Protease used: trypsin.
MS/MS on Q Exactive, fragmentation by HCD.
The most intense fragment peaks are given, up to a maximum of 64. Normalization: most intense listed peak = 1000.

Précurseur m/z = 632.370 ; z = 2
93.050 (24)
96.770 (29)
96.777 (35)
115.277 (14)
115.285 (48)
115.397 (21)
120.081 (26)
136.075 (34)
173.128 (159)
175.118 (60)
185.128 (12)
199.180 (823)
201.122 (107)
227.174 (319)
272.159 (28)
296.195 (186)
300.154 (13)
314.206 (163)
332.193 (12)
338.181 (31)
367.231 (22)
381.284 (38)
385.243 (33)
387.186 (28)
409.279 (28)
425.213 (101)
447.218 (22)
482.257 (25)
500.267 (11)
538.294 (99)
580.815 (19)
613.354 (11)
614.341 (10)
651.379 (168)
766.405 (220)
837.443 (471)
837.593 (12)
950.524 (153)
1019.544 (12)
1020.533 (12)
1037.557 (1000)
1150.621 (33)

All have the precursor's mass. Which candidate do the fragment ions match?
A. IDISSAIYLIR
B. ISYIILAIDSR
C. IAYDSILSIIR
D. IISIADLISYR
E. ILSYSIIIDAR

Option D: IISIADLISYR. Count of matched b and y ions: 1 for A, 2 for B, 2 for C, 12 for D and 5 for E.

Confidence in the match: 99%
Annotated peaks: 136.075 = Y immonium, 173.128 = int. IS-28, 175.118 = y1, 185.128 = int. IA, 199.180 = a2, 201.122 = int. IS, 227.174 = b2, 272.159 = int. SIA, 296.195 = b3-18, 300.154 = int. IAD, 314.206 = b3, 338.181 = y2, 385.243 = int. ISIA, 387.186 = int. SIAD, 409.279 = b4-18, 425.213 = y3, 538.294 = y4, 613.354 = b6, 651.379 = y5, 766.405 = y6, 837.443 = y7, 950.524 = y8, 1019.544 = y9-18, 1020.533 = y9-17, 1037.557 = y9